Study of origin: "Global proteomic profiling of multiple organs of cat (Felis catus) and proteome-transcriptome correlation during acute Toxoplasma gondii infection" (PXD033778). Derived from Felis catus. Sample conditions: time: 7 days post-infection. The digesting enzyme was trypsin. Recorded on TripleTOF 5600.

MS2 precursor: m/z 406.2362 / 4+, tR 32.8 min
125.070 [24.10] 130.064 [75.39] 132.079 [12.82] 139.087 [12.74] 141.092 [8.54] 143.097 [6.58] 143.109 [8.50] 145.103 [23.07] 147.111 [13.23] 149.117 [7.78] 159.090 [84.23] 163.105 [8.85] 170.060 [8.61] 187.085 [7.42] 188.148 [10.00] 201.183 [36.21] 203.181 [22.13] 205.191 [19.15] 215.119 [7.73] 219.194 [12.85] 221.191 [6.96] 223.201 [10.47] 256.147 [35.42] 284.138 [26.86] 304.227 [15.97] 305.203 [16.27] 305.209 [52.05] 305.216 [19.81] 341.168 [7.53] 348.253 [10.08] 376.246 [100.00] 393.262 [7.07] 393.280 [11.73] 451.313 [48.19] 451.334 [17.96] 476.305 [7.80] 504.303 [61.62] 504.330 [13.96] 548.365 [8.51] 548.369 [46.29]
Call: (+304.21)-AQPWWTPK(+304.21)
Assignment confidence: almost certain
Monoisotopic mass: 1620.9238 Da
Error: -5.0 ppm
Matched intensity: 38%
Bond coverage: 4 of 7
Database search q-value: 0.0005
Source protein: Aspartate beta-hydroxylase (ASPH, A0ABI7WJA8)
Position in protein: 592-599
Observed mass: 1620.916 Da
Stretches of unproven order: P3-T6
Fragment matches: 159.090 (imm(W)), 348.253 (a1), 376.246 (b1), 451.313 (y1), 476.305 (a2), 504.303 (b2), 548.369 (y2)